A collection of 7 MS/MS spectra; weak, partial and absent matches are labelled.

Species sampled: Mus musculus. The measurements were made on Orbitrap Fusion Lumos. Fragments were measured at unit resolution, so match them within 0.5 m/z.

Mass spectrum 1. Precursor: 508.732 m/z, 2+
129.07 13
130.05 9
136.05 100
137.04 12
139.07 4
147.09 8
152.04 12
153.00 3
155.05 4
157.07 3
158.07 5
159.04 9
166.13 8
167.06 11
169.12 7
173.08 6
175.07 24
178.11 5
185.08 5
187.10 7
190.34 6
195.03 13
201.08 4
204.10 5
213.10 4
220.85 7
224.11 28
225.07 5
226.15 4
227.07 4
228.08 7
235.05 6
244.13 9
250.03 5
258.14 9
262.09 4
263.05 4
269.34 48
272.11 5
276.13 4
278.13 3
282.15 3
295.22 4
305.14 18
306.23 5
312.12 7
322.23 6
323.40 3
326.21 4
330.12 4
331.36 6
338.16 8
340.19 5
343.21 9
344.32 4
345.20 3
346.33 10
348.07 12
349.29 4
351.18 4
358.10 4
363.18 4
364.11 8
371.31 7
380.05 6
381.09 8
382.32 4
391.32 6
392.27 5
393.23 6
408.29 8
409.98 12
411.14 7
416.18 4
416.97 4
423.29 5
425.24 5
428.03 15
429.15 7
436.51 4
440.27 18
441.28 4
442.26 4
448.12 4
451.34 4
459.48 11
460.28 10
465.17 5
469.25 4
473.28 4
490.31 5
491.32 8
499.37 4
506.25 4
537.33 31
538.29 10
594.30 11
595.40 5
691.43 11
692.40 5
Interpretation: SAS[+79.9663]PGPPPAR, probability 98%
Bonds covered: 7 of 9
Order taken from the database: S1-A2, P8-A9
Fragment assignments: [(175.07, "y1 +R"), (343.21, "y3 +PA"), (440.27, "y4 +P"), (537.33, "y5 +P"), (269.34, "y5^2"), (594.30, "y6 +G"), (691.43, "y7 +P"), (346.33, "y7^2"), (159.04, "b2 +SA"), (157.07, "y1-18"), (158.07, "y1-17"), (228.08, "b3-98"), (441.28, "y4 M+1"), (538.29, "y5 M+1"), (595.40, "y6 M+1"), (692.40, "y7 M+1")]

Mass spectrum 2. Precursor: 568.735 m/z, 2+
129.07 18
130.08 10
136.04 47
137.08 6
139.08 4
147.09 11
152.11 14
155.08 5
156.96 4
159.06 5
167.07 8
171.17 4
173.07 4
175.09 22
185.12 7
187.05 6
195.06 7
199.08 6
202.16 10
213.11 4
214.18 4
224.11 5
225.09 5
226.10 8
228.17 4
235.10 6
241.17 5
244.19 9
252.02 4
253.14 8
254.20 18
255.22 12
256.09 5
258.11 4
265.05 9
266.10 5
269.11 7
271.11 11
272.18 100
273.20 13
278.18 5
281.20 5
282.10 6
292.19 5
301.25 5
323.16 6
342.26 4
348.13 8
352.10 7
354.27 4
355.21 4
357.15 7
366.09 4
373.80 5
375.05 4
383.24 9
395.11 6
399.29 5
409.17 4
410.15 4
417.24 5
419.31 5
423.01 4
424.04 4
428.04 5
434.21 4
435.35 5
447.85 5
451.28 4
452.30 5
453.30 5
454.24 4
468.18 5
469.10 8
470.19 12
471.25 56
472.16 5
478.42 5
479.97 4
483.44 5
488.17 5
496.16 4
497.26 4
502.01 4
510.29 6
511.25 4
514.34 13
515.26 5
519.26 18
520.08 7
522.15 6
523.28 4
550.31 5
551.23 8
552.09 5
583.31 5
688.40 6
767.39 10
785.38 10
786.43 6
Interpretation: SPS[+79.9663]PTAEDPR, probability 65%; or S[+79.9663]PSPTAEDPR, probability 35%
These differ only in where the modification sits.
Fragment assignments (first sequence): [(175.09, "y1 +R"), (272.18, "y2 +P"), (688.40, "y6"), (785.38, "y7 +P"), (185.12, "b2 +SP"), (352.10, "b3 +S[+79.9663]"), (550.31, "b5 +PT"), (167.07, "b2-18"), (452.30, "b5-98"), (254.20, "b3-98 or y2-18"), (767.39, "b8-98 or y7-18"), (786.43, "y7 M+1")]

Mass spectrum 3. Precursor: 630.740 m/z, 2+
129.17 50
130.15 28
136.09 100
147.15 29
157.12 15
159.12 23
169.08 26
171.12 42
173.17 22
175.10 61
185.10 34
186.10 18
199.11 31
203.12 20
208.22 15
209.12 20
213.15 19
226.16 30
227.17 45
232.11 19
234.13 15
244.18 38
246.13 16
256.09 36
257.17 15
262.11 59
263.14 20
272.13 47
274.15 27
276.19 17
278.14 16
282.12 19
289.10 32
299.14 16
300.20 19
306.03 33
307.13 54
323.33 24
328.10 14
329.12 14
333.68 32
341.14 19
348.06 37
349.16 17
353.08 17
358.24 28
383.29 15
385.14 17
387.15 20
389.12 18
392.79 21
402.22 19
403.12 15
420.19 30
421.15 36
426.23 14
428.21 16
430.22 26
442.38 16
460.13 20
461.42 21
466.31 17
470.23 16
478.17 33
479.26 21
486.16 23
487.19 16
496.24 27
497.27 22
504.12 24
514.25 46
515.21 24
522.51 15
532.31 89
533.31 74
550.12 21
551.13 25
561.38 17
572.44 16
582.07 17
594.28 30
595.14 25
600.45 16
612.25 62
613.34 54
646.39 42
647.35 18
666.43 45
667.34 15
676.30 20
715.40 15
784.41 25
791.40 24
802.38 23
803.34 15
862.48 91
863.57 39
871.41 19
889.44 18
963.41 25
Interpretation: DSASSS[+79.9663]PESASR, probability 90%; or DSAS[+79.9663]SSPESASR, probability 5%
These differ only in where the modification sits.
Bonds covered: 5 of 11
Order taken from the database: D1-S2, S4-S6, P7-E8, S9-A10, S11-R12
Fragment assignments (first sequence): [(262.11, "y2 +SR"), (420.19, "y4 +SA"), (646.39, "y6 +PE"), (203.12, "b2 +DS"), (274.15, "b3 +A"), (157.12, "y1-18"), (715.40, "y7-98"), (802.38, "y8-98"), (889.44, "y9-98"), (185.10, "b2-18"), (256.09, "b3-18"), (430.22, "b5-18"), (246.13, "a3"), (175.10, "y1 or a2"), (647.35, "y6 M+1"), (803.34, "y8-98 M+1")]

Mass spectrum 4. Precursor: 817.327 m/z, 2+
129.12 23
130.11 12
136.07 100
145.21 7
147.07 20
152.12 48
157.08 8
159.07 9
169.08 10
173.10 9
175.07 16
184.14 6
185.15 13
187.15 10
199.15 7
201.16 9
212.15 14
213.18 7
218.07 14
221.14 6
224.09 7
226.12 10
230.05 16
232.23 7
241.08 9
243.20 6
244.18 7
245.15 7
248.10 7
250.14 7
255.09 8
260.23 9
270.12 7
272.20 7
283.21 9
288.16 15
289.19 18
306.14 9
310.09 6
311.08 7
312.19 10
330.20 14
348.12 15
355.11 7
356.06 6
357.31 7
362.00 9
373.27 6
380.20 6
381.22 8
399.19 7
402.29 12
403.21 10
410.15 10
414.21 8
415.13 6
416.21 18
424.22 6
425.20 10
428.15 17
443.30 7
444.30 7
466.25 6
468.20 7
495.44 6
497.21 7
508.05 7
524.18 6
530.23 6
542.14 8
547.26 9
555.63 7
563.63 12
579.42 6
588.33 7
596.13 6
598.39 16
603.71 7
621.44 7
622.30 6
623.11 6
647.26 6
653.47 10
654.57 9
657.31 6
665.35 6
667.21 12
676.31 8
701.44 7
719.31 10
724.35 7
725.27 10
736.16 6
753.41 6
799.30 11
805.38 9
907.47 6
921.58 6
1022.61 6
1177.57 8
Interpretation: GATADDS[+79.9663]GGGS[+79.9663]PVLAAK, probability 98%
Bonds covered: 7 of 16
Order taken from the database: G1-T3, A4-D5, D6-S11, P12-V13
Fragment assignments: [(147.07, "y1 +K"), (218.07, "y2 +A"), (289.19, "y3 +A"), (402.29, "y4 +L"), (598.39, "y6 +PV"), (230.05, "b3 +GAT"), (416.21, "b5 +AD"), (201.16, "y2-17"), (272.20, "y3-17"), (136.07, "y3-18^2"), (724.35, "y8-98"), (805.38, "y8-17"), (212.15, "b3-18"), (283.21, "b4-18"), (657.31, "b8-98"), (129.12, "b2 or y1-18")]

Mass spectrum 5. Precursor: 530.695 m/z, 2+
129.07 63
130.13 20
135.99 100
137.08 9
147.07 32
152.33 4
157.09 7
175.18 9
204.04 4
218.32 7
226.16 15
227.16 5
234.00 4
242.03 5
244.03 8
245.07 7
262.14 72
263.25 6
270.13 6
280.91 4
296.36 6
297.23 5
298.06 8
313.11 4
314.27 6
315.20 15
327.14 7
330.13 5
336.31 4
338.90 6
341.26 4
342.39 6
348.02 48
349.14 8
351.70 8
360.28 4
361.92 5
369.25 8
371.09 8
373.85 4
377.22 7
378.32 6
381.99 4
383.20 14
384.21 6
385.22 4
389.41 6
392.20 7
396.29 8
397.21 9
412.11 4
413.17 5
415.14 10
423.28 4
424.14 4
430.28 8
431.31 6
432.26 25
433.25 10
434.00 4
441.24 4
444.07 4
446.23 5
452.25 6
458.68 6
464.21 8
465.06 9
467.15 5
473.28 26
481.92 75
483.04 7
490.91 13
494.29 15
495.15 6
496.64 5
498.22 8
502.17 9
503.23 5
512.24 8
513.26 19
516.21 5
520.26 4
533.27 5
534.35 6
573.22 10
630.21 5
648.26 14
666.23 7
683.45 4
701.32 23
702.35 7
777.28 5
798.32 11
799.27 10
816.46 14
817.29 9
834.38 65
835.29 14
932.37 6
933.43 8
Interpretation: KGEDS[+79.9663]SDDK, probability 85%; or KGEDSS[+79.9663]DDK, probability 10%
These differ only in where the modification sits.
Bonds covered: 7 of 8
Order taken from the database: G2-E3
Fragment assignments (first sequence): [(147.07, "y1 +K"), (262.14, "y2 +D"), (377.22, "y3 +D"), (464.21, "y4 +S"), (932.37, "y8"), (315.20, "b3 +KGE"), (430.28, "b4 +D"), (129.07, "y1-18"), (446.23, "y4-18"), (533.27, "y5-98"), (648.26, "y6-98"), (777.28, "y7-98"), (834.38, "y8-98"), (298.06, "b3-17"), (412.11, "b4-18"), (413.17, "b4-17"), (666.23, "b6-18"), (701.32, "b7-98"), (816.46, "b8-98"), (481.92, "precursor-98^2"), (702.35, "b7-98 M+1"), (817.29, "b8-98 M+1"), (835.29, "y8-98 M+1")]

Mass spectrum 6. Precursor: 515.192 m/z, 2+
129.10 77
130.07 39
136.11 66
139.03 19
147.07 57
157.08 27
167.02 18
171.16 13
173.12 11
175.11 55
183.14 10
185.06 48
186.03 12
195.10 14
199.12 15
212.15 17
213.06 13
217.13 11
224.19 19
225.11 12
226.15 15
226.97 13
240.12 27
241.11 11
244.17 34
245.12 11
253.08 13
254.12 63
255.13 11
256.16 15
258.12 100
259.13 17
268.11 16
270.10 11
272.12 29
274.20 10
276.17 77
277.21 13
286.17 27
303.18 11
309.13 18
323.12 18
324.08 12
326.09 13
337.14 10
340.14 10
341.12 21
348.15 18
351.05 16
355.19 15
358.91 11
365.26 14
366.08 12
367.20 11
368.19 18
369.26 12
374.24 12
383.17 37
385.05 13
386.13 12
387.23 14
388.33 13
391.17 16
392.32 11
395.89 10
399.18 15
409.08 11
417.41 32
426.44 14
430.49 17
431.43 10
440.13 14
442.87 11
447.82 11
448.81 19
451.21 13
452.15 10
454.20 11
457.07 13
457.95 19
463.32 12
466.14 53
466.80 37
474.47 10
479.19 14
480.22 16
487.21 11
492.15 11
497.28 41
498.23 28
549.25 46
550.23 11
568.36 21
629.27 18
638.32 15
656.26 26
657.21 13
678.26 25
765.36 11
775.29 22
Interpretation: S[+79.9663]PSEGTDEK, probability 90%; or SPS[+79.9663]EGTDEK, probability 5%
These differ only in where the modification sits.
Bonds covered: 7 of 8
Order taken from the database: S1-P2
Fragment assignments (first sequence): [(147.07, "y1 +K"), (276.17, "y2 +E"), (391.17, "y3 +D"), (492.15, "y4 +T"), (549.25, "y5 +G"), (678.26, "y6 +E"), (765.36, "y7 +S"), (129.10, "y1-18"), (167.02, "b2-98"), (254.12, "b3-98"), (440.13, "b5-98"), (656.26, "b7-98"), (383.17, "b4-98 or y7^2"), (466.14, "precursor-98^2"), (550.23, "y5 M+1"), (657.21, "b7-98 M+1")]

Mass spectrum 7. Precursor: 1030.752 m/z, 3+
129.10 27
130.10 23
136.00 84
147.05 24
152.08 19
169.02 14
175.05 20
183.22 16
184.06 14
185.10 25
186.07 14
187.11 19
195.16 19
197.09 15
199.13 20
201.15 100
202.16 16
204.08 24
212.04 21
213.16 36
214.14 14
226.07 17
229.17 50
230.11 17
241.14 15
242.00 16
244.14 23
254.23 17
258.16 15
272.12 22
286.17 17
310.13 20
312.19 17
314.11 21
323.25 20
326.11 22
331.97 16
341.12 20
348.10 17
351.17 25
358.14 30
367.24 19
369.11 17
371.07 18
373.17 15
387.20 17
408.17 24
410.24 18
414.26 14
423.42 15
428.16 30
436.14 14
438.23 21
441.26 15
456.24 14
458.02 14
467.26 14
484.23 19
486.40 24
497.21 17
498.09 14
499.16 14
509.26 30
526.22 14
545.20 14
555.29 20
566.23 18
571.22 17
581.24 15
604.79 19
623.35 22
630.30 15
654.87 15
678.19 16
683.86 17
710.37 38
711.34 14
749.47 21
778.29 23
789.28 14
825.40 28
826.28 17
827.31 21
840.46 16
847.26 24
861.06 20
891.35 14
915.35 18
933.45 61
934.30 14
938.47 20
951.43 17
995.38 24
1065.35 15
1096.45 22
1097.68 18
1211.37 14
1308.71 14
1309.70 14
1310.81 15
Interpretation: DLETQPNNEEENSDS[+79.9663]PDTGLDSNTGFGK, probability 65%; or DLETQPNNEEENS[+79.9663]DSPDTGLDSNTGFGK, probability 25%; or DLET[+79.9663]QPNNEEENSDSPDTGLDSNTGFGK, probability 10%
These differ only in where the modification sits.
Fragment assignments (first sequence): [(147.05, "y1 +K"), (204.08, "y2 +G"), (351.17, "y3 +F"), (408.17, "y4 +G"), (509.26, "y5 +T"), (623.35, "y6 +N"), (710.37, "y7 +S"), (825.40, "y8 +D"), (938.47, "y9 +L"), (995.38, "y10 +G"), (1096.45, "y11 +T"), (1308.71, "y13 +PD"), (229.17, "b2 +DL"), (358.14, "b3 +E"), (129.10, "y1-18"), (187.11, "y2-17"), (891.35, "b16-98^2"), (201.15, "a2"), (711.34, "y7 M+1"), (826.28, "y8 M+1")]